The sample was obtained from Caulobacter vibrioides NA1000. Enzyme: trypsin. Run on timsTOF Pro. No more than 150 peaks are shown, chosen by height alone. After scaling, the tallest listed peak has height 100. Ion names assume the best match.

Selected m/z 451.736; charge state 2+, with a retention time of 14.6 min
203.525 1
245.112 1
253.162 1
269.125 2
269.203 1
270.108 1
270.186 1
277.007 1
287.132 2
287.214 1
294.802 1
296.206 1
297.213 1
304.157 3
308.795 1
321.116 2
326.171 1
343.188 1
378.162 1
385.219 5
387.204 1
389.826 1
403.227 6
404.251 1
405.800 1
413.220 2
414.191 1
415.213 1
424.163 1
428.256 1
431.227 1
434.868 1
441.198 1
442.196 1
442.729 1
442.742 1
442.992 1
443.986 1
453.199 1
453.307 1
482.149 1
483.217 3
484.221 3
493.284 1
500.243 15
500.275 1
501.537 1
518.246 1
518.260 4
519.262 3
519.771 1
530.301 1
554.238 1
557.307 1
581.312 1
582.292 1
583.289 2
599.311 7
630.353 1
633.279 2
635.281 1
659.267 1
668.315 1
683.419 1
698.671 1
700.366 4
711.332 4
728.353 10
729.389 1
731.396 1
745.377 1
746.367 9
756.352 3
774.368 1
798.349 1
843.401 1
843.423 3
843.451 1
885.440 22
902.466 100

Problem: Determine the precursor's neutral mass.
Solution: It is 901.457 Da, since (m/z − 1.00728) × 2 gives that value.

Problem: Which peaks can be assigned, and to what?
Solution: 304.16 y2 | 403.23 y3 | 518.26 y4 | 633.28 y5 | 746.37 y6 | 385.22 b3 | 500.24 b4 | 599.31 b5 | 728.35 b6 | 287.13 y2-NH3 | 253.16 b2-NH3 | 483.22 b4-NH3 | 711.33 b6-NH3 | 442.73 prec-H2O²⁺ | 902.47 prec | 519.26 y4 13C

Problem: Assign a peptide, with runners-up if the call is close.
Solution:
- RLDDVER 99%

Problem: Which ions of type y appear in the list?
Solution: y2, y3, y4, y5 and y6.